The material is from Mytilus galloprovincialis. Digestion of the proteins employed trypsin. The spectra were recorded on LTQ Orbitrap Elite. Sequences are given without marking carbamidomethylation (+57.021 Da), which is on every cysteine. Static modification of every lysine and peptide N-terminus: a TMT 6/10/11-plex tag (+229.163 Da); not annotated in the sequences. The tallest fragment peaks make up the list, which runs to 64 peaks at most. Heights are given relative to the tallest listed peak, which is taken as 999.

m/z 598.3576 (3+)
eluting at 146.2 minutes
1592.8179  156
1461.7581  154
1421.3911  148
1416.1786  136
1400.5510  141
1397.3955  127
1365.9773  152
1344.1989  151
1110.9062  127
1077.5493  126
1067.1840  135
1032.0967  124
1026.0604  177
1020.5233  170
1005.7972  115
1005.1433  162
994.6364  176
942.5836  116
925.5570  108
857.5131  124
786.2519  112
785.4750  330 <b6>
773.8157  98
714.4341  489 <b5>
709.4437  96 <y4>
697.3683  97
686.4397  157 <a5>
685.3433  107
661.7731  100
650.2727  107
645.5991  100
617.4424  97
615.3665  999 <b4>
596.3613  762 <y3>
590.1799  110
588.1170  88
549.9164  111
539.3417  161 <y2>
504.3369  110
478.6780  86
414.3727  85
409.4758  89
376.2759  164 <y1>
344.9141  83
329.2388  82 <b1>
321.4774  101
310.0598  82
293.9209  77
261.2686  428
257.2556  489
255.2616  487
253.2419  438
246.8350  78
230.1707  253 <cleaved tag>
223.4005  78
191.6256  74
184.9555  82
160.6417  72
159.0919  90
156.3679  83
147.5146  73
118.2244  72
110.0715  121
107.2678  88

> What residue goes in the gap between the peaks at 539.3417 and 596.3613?
Observed 57.0196, residue mass 57.0215, matched to glycine (G).

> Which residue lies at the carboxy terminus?
Residue: lysine (K).

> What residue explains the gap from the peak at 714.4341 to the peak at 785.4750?
That is a gap of 71.0409, so it matches alanine (A) (residue mass 71.0371).

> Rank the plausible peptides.
VASQVAALDIGYK (99%)

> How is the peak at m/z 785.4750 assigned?
m/z 785.4750 is due to b6, that is, the first 6 residues (VASQVA), charge 1+.

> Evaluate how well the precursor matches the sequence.
Calculated m/z 598.3573 implies an error of +0.5 ppm.